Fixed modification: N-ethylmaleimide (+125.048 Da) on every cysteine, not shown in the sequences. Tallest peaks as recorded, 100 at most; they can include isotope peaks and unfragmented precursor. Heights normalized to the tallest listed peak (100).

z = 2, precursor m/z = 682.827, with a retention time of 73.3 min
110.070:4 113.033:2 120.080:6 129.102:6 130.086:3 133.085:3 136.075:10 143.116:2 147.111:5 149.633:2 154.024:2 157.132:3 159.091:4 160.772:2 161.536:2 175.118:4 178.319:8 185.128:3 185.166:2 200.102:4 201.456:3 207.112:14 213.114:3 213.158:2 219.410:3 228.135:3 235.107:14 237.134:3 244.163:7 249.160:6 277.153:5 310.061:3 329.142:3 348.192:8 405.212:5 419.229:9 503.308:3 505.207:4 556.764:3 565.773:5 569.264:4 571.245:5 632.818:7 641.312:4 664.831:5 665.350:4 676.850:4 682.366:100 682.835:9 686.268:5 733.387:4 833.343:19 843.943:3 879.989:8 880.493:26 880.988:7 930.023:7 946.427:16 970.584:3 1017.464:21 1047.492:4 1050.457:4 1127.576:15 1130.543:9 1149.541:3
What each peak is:
147.11 y1 +K
571.25 y5
686.27 y6 +D
833.34 y7 +F
946.43 y8 +L
1017.46 y9 +A
1130.54 y10 +L
565.77 y10^2
235.11 b2 +SF
348.19 b3 +L
419.23 b4 +A
129.10 y1-18
130.09 y1-17
556.76 y10-18^2
207.11 a2
157.13 int LA-28
185.13 int LA
110.07 immonium H
120.08 immonium F
Potential peptides:
#1 SFLALFDGDHDK: very strong, 99%
Modifications: none | Monoisotopic mass: 1363.6408 Da | Intensity explained: 33% | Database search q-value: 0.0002 | Neutral mass: 1363.639 Da | Residues whose order the peaks leave open: S1-F2, G8-D11

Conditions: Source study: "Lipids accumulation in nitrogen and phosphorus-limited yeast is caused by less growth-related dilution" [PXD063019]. Organisms in this study: Yarrowia lipolytica and Rhodotorula toruloides. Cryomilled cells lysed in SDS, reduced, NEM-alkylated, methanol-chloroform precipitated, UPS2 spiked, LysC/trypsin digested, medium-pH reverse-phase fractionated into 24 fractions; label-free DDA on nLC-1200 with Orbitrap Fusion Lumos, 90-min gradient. The sample: strain: IFO0880; material: cells; method: label-free data-dependent acquisition, Orbitrap Fusion Lumos. The sample was digested using trypsin. Fragmentation used: HCD.